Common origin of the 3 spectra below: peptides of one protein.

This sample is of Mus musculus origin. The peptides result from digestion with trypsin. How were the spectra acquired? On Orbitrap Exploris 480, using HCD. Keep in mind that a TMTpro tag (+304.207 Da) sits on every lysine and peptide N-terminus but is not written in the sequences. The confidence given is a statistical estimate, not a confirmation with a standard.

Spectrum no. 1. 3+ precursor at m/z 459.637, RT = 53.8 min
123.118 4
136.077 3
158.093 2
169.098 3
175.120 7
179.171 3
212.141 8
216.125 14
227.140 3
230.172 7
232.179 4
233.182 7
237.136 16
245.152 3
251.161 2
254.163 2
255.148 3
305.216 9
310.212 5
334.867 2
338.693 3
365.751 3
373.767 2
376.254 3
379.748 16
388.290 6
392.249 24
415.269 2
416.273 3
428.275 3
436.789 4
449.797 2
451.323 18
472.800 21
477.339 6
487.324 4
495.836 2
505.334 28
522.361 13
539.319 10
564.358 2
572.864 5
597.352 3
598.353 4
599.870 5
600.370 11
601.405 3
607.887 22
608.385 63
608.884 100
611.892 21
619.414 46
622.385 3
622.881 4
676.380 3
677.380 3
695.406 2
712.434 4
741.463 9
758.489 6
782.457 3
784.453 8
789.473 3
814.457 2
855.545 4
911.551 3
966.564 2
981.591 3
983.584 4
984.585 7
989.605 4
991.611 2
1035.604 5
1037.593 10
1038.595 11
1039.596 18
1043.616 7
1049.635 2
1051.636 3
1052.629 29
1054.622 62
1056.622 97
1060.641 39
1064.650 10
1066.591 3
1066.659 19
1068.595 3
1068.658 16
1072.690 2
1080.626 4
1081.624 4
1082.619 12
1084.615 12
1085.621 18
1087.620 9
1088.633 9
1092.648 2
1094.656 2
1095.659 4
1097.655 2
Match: SLPRPAK
Reliability: 95%
Alternatives: none in contention
Matched peaks: y1 at 451.323; y2 at 522.361; y3 at 619.414; y3^2 at 310.212; y5^2 at 436.789; b1 at 392.249; b2 at 505.334; b4 at 758.489; b4^2 at 379.748; b5 at 855.545; b5^2 at 428.275; y3-H2O at 601.405; b2-H2O at 487.324; b4-NH3 at 741.463; a2 at 477.339; whole tag at 305.216

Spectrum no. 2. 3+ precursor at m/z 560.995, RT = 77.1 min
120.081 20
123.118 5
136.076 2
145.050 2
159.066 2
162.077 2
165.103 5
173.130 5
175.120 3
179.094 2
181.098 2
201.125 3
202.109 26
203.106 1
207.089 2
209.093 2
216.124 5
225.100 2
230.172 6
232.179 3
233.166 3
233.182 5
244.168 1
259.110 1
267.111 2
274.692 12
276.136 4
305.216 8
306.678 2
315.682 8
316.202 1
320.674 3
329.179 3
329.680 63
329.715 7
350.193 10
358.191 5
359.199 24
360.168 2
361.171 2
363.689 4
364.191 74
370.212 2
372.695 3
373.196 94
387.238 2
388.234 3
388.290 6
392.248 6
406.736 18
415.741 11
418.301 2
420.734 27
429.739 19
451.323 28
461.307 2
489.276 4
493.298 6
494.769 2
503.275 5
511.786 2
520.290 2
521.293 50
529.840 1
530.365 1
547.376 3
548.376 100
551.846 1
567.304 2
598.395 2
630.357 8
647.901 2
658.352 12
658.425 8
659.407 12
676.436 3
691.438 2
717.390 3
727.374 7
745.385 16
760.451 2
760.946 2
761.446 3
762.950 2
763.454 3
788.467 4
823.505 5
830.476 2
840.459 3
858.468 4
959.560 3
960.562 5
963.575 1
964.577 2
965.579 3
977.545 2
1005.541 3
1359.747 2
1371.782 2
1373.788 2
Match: SEHSLFQPK
Reliability: 99%
Alternatives: none in contention
Matched peaks: y1 at 451.323; y2 at 548.376; y2^2 at 274.692; y3 at 676.436; y4 at 823.505; b1 at 392.248; b2 at 521.293; b3 at 658.352; b3^2 at 329.680; b4 at 745.385; b4^2 at 373.196; b5 at 858.468; b5^2 at 429.739; b6 at 1005.541; b6^2 at 503.275; b7^2 at 567.304; y2-H2O at 530.365; y3-H2O at 658.425; y3-NH3 at 659.407; b3-H2O^2 at 320.674; b4-H2O at 727.374; b4-H2O^2 at 364.191; b5-H2O at 840.459; b5-H2O^2 at 420.734; a2 at 493.298; a3 at 630.357; a4 at 717.390; a5 at 830.476; a6 at 977.545; internal SL-CO at 173.130; internal SL at 201.125; internal HS-H2O at 207.089; internal HS at 225.100; internal EH at 267.111; internal FQ at 276.136; imm F at 120.081; whole tag at 305.216

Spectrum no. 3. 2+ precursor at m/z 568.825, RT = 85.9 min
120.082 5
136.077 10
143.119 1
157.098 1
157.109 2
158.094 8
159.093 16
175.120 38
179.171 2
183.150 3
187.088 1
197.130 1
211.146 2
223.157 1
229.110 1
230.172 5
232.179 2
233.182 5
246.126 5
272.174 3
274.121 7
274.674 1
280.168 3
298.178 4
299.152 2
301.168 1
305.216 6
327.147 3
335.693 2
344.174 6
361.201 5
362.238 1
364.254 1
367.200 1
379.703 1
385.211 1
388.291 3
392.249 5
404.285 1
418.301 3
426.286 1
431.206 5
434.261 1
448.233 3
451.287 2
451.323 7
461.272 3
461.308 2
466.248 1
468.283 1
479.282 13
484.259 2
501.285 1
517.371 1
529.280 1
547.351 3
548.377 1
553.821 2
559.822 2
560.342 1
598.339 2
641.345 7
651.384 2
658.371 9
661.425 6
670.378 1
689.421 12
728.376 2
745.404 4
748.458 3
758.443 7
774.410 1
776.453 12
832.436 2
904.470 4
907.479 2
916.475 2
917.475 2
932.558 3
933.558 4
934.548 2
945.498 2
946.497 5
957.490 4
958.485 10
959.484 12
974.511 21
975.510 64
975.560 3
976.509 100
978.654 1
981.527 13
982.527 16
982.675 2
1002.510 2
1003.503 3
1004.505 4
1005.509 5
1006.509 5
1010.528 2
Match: SSPLSWR
Reliability: 95%
Alternatives: none in contention
Matched peaks: y1 at 175.120; y2 at 361.201; y3 at 448.233; y5 at 658.371; y6 at 745.404; b1 at 392.249; b2 at 479.282; b4 at 689.421; b5 at 776.453; y1-H2O at 157.109; y1-NH3 at 158.094; y2-NH3 at 344.174; y3-NH3 at 431.206; y5-NH3 at 641.345; y6-NH3 at 728.376; b2-H2O at 461.272; b5-H2O at 758.443; a1 at 364.254; a2 at 451.287; a4 at 661.425; a5 at 748.458; p-H2O^2 at 559.822; internal SPL-H2O at 280.168; internal SPL at 298.178; internal SPLS at 385.211; internal PLSW at 484.259; imm W at 159.093; whole tag at 305.216

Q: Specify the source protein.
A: Neuron navigator 1 (Nav1, Q8CH77).